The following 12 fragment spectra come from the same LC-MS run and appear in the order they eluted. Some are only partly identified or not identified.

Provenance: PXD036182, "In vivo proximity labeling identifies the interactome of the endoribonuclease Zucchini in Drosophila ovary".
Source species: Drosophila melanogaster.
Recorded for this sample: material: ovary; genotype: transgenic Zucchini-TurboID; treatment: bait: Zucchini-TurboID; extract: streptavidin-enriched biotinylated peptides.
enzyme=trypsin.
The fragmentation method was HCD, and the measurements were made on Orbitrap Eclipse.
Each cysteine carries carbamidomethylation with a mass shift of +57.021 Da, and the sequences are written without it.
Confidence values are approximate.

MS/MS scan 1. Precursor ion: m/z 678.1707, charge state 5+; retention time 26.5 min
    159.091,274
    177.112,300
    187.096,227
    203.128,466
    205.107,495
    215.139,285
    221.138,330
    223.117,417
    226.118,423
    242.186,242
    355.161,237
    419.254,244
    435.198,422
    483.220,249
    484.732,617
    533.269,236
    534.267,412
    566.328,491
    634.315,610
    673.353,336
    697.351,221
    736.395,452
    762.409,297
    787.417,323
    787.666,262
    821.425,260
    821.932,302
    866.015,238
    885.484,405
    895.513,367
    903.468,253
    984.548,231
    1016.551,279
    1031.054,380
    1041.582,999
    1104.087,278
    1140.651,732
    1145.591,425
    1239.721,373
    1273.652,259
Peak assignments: 566.328: y5, 1041.582: y9, 1140.651: y10 +V, 1239.721: y11 +V, 1104.087: y19^2, 736.395: y19^3, 242.186: b2 +LK, 355.161: internal-PQE, 483.220: internal-PQEQ, 697.351: internal-PQEQLT
Sequence: LKPQEQLTLEPYERDHAVVVGVYRPPPKQ (prob. 0.90)
Calculated mass: 3385.8147 Da | Precursor mass error: +0.7 ppm | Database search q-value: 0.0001 | Order taken from the database: L1-K2, P3-E10, P11-V18, G21-R24, P25-Q29
Looks chimeric with: SSWRVISSIEQKTEASAR (3+, m/z 679.02): 533.269: y5, 634.315: y6, 762.409: y7, 903.468: b8, 1016.551: b9, 1145.591: b10, 1273.652: b11

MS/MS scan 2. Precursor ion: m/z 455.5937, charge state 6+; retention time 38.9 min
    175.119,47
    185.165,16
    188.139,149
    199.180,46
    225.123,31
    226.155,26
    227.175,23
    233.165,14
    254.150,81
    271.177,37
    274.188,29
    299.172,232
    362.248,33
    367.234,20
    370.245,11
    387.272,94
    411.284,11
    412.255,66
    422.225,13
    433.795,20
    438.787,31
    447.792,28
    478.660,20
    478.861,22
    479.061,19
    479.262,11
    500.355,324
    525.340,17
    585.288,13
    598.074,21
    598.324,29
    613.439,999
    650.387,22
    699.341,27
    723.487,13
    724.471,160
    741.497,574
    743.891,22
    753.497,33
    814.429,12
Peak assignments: 422.225: y4, 585.288: y5 +Y, 814.429: y7 +TK, 743.891: y14^2, 227.175: b2 +LL, 199.180: a2
Sequence: LLLPGELAKHAVSEGTKAVTKYTSSK (prob. 0.60)

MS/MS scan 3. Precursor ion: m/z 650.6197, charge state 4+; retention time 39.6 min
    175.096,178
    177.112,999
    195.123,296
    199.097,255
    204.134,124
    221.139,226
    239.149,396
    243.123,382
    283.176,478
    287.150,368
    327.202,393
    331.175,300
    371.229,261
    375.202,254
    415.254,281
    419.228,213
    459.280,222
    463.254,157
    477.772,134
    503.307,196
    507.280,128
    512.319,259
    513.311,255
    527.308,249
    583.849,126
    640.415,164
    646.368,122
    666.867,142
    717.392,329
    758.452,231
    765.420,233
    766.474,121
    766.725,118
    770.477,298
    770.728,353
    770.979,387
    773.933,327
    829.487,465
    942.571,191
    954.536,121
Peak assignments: 204.134: y2 +GK, 758.452: y7, 829.487: y8 +A, 942.571: y9 +L, 666.867: y12^2 +FDQ, 717.392: y13^2 +T, 773.933: y14^2 +L, 512.319: b4, 640.415: b5 +K, 954.536: b9, 477.772: b9^2, 527.308: b10^2 +V, 583.849: b11^2 +L, 765.420: b14^2 +TFD, 646.368: p-NH3^4
Sequence: ERILKAGGEVLTFDQLALRSPTGK (prob. 0.90)
Calculated mass: 2598.4493 Da | Precursor mass error: +0.1 ppm | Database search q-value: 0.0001 | Order taken from the database: E1-L4, A6-E9, F13-D14, L18-T22, G23-K24

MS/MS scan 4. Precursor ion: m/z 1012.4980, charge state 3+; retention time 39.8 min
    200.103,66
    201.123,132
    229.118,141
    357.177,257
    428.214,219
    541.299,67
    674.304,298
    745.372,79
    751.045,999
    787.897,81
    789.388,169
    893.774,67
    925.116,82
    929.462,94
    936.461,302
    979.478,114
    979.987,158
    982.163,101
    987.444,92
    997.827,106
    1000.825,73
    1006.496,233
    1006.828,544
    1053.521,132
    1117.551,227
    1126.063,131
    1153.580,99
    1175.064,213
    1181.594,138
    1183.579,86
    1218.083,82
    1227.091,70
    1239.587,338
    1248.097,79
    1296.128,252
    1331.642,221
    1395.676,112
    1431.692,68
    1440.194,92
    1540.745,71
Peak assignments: 674.304: y6, 1117.551: y10, 1126.063: y20^2, 1183.579: y21^2 +D, 1248.097: y22^2 +E, 893.774: y24^3 +AL, 936.461: y25^3 +Q, 979.478: y26^3 +E, 229.118: b2 +VE, 357.177: b3 +Q, 428.214: b4 +A, 541.299: b5 +L, 787.897: b14^2, 1181.594: b21^2, 987.444: y9-NH3, 929.462: y17-NH3^2, 979.987: y18-NH3^2, 1053.521: y19-NH3^2, 1175.064: y21-NH3^2, 1239.587: y22-NH3^2, 1296.128: y23-NH3^2, 1331.642: y24-NH3^2, 1395.676: y25-NH3^2, 201.123: a2, 1006.496: p-H2O^3, 1006.828: p-NH3^3, 200.103: internal-QA
Sequence: VEQALEDQFTSGRILACISSRPGQCGR (prob. 0.90)
Calculated mass: 3034.4713 Da | Precursor mass error: +0.3 ppm | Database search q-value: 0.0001 | Order taken from the database: Q8-I14, L15-C17, I18-R21, P22-R27

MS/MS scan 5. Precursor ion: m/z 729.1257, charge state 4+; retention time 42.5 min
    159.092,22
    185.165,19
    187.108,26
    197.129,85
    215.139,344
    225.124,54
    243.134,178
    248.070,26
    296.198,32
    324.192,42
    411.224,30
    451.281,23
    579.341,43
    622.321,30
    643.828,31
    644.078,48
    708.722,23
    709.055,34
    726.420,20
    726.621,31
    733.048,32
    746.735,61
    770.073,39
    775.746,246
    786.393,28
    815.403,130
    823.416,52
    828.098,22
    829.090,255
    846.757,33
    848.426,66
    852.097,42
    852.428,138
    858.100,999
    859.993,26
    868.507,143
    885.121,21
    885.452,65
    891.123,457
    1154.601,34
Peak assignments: 868.507: y14^2, 579.341: y14^3, 708.722: y17^3 +CLD, 746.735: y18^3 +N, 775.746: y19^3 +S, 829.090: y20^3 +C, 858.100: y21^3 +S, 643.828: y21^4, 891.123: y22^3 +V, 243.134: b2 +EL, 846.757: b21^3, 859.993: y14-NH3^2, 1154.601: y19-NH3^2, 225.124: b2-H2O, 324.192: b3-H2O, 411.224: b4-H2O, 215.139: a2, 187.108: internal-VS, 248.070: internal-SC, 644.078: y21^4+i, 709.055: y17^3+i
Sequence: ELVSCSNCLDYQARRLLVRFGQTK (prob. 0.90)
Calculated mass: 2912.4749 Da | Precursor mass error: -0.4 ppm | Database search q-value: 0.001 | Order taken from the database: E1-L2, C8-D10, Y11-G21, Q22-K24

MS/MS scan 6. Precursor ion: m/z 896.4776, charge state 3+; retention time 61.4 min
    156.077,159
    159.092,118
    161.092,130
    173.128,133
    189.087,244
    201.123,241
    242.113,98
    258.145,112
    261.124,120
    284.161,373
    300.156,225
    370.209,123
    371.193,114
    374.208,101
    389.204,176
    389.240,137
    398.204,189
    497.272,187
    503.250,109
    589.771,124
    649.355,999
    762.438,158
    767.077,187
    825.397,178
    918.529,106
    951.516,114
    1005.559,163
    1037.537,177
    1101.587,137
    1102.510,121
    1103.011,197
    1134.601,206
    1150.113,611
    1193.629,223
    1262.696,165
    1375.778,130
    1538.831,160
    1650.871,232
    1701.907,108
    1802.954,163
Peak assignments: 389.240: y3 +LEK, 649.355: y5 +PY, 762.438: y6 +I, 918.529: y8 +GV, 1005.559: y9 +S, 1134.601: y10 +E, 1262.696: y11 +K, 1375.778: y12 +L, 1538.831: y13 +Y, 1701.907: y14 +Y, 1802.954: y15 +T, 951.516: y16^2 +V, 1101.587: y20^2, 1193.629: y22^2 +SP, 189.087: b2 +TS, 389.204: b4 +LS, 258.145: y2-H2O, 284.161: b3-H2O, 371.193: b4-H2O, 161.092: a2, 173.128: internal-SL-CO, 201.123: internal-SL, 242.113: internal-SPG, 261.124: internal-PY, 374.208: internal-IPY, 398.204: internal-PGSGV, 497.272: internal-PGSGVV, 503.250: internal-PYLE
Sequence: TSLSPGSGVVTYYLKESGVIPYLEK (prob. 0.99)
Calculated mass: 2686.4105 Da | Precursor mass error: +0.2 ppm | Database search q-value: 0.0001 | Order taken from the database: T1-S2, G6-V9, G18-V19, P21-Y22, L23-K25

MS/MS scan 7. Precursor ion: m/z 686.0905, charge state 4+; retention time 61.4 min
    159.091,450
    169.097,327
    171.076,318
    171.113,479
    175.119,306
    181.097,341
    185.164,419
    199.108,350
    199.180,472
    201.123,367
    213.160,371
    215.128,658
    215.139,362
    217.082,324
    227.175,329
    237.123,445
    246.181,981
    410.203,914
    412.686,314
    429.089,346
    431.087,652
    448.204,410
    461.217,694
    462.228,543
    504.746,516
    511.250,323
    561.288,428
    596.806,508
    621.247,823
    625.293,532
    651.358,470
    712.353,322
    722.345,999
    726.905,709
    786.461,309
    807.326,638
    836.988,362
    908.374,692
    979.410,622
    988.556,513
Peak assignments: 461.217: y4, 621.247: y5 +C, 807.326: y6 +W, 908.374: y7 +T, 979.410: y8 +A, 726.905: b13^2, 159.091: W immonium
Sequence: RIEAADDKLIVLDFYATWCGPCK (prob. 0.90)
Calculated mass: 2740.3353 Da | Precursor mass error: -0.9 ppm | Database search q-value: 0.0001 | Order taken from the database: R1-D13, F14-Y15, G20-K23

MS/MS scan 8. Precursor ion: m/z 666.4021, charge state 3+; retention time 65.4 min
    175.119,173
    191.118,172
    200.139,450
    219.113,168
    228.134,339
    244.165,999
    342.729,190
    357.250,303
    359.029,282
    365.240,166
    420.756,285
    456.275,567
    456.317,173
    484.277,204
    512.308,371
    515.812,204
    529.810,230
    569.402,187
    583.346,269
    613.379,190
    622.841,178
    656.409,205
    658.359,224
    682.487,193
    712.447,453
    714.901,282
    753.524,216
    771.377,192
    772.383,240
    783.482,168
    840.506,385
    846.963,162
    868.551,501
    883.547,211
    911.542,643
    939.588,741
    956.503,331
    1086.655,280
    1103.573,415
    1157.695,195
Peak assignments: 244.165: y2 +PK, 357.250: y3 +I, 456.317: y4 +V, 569.402: y5 +L, 682.487: y6 +L, 753.524: y7 +A, 868.551: y8 +D, 939.588: y9 +A, 1086.655: y10 +F, 1157.695: y11 +A, 613.379: b6, 712.447: b7 +V, 840.506: b8 +Q, 420.756: b8^2, 911.542: b9 +A, 456.275: b9^2, 529.810: b10^2 +F, 622.841: b12^2 +AD, 658.359: b13^2 +A, 714.901: b14^2 +L, 883.547: a9, 191.118: internal-AF-CO, 200.139: internal-VQ-CO, 219.113: internal-AF, 228.134: internal-VQ
Sequence: GKSRLAVQAFADALLVIPK (prob. 0.99)
Calculated mass: 1996.1833 Da | Precursor mass error: +0.6 ppm | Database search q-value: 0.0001 | Order taken from the database: G1-A6, P18-K19

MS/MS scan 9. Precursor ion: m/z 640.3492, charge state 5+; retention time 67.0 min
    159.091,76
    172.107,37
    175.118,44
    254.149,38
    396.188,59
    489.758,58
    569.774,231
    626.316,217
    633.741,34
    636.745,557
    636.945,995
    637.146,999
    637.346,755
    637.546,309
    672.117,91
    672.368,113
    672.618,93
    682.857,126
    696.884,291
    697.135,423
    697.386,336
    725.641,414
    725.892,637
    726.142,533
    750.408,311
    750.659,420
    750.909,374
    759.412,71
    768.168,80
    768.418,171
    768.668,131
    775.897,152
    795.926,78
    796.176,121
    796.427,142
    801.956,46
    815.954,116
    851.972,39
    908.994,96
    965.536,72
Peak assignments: 175.118: y1 +R, 489.758: y9^2, 569.774: y10^2 +C, 626.316: y11^2 +L, 682.857: y12^2 +L, 775.897: y13^2 +W, 396.188: b4-H2O, 759.412: b14-NH3^2, 815.954: b15-NH3^2, 908.994: b16-NH3^2, 965.536: b17-NH3^2, 172.107: a2, 636.745: p-H2O^5, 636.945: p-NH3^5, 159.091: W immonium, 637.146: p-NH3^5+i, 637.346: p-NH3^5+2i, 637.546: p-NH3^5+3i
Sequence: QAVDVSPLRRVNQAIWLLCTGAREAAFR (prob. 0.30) / QAVDVSPLRRVNQAIWLICTGAREAAFR (prob. 0.30)
I/L variants: identical fragment masses.

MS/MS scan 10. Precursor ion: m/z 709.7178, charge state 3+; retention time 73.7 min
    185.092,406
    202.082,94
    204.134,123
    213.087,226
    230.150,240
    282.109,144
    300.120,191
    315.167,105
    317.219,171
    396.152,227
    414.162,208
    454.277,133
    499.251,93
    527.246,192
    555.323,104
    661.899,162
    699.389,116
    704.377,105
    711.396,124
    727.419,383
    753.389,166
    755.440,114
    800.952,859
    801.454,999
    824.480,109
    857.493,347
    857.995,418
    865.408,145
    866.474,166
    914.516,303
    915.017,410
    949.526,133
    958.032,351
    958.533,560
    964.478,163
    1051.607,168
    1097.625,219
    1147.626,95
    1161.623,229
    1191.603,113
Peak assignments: 204.134: y2 +GK, 317.219: y3 +L, 454.277: y4 +H, 555.323: y5 +T, 755.440: y7 +SL, 661.899: y12^2, 727.419: y13^2 +M, 800.952: y14^2 +F, 857.493: y15^2 +L, 914.516: y16^2 +N, 958.032: y17^2 +S, 213.087: b2 +DP, 300.120: b3 +S, 414.162: b4 +N, 527.246: b5 +L, 866.474: y8-NH3, 949.526: y17-NH3^2, 282.109: b3-H2O, 396.152: b4-H2O, 185.092: a2, 499.251: a5, 202.082: internal-SN, 315.167: internal-SNL, 801.454: y14^2+i, 857.995: y15^2+i, 915.017: y16^2+i, 958.533: y17^2+i
Sequence: DPSNLFMVRIAQSLTHLGK (prob. 0.99)
Calculated mass: 2126.1306 Da | Precursor mass error: +0.4 ppm | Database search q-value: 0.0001 | Order taken from the database: D1-P2, V8-Q12, S13-L14, G18-K19
Looks chimeric with: RVPQMVLLGGIVEETMLSR (3+, m/z 710.06): 711.396: b6, 824.480: b7, 865.408: y7, 964.478: y8, 1051.607: b10, 1191.603: y11

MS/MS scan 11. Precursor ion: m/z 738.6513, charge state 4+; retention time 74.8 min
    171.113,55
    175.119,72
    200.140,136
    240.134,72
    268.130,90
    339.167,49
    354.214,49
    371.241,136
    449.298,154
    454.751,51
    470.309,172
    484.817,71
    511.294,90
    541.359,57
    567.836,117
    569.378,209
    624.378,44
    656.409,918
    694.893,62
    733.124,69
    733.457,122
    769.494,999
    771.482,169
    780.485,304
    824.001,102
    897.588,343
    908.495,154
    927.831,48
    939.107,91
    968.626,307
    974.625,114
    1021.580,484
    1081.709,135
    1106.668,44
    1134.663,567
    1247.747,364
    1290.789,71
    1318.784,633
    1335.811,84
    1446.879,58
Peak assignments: 175.119: y1 +R, 927.831: y26^3, 171.113: b2 +AV
Sequence: AVASQLDANFLKVVSSAIVDKYIGESAR (prob. 0.60)

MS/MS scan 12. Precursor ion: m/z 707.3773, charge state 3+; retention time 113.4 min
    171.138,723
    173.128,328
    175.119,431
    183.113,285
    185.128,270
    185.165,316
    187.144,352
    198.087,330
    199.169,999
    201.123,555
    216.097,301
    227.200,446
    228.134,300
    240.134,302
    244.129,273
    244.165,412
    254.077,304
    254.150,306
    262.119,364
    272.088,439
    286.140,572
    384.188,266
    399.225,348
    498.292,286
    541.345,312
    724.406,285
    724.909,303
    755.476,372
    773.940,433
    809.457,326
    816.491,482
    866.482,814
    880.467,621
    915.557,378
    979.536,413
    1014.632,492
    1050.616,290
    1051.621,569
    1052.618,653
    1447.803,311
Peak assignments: 175.119: y1 +R, 541.345: y5, 755.476: y7 +TL, 1447.803: y13, 724.406: y13^2, 773.940: y14^2 +V, 809.457: y15^2 +A, 866.482: y16^2 +N, 272.088: b3-H2O, 254.150: internal-PGV, 724.909: y13^2+i
Sequence: DSSVNAVCYGAKITLPGVLR (prob. 0.90)
Calculated mass: 2119.1096 Da | Precursor mass error: +0.2 ppm | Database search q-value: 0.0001 | Order taken from the database: D1-V4, C8-I13, T14-L15, P16-L19